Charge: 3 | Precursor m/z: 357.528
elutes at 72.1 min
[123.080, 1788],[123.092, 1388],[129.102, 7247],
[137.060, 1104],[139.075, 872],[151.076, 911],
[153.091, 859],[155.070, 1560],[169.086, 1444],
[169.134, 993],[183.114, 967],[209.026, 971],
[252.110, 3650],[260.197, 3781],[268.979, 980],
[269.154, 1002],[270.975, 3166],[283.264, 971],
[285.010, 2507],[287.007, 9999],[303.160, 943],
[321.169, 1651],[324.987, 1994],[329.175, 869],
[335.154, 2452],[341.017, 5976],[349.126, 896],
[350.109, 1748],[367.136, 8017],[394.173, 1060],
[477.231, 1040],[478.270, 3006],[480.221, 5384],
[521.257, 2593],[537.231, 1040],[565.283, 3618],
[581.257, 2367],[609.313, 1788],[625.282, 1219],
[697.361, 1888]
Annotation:
260.197 → y2 +KL
478.270 → y4 +SM
252.110 → b2 +NH
367.136 → b3 +D
480.221 → b4 +I
349.126 → b3-H2O
350.109 → b3-NH3
Match: NHDIISMKL
Probability correct: 99%
Alternatives: none in contention
Elemental formula: C46H79N13O14S | Theoretical neutral mass: 1069.5590 Da | Bonds covered: 5 of 8 | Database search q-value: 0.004 | Species: Homo sapiens | Precursor neutral mass: 1069.562 Da | Order not shown by the fragments: N1-H2, S6-M7, K8-L9

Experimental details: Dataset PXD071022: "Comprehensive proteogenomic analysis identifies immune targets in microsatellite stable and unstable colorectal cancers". The sample analysed here came from Homo sapiens. Recorded for this sample: material: primary tumor tissue (colon); clinical group: colorectal adenocarcinoma; extract: HLA class I peptides (W6/32 immunoprecipitation). Note that the peptides were measured with no protease digestion. The mass spectrometer was Orbitrap Ascend.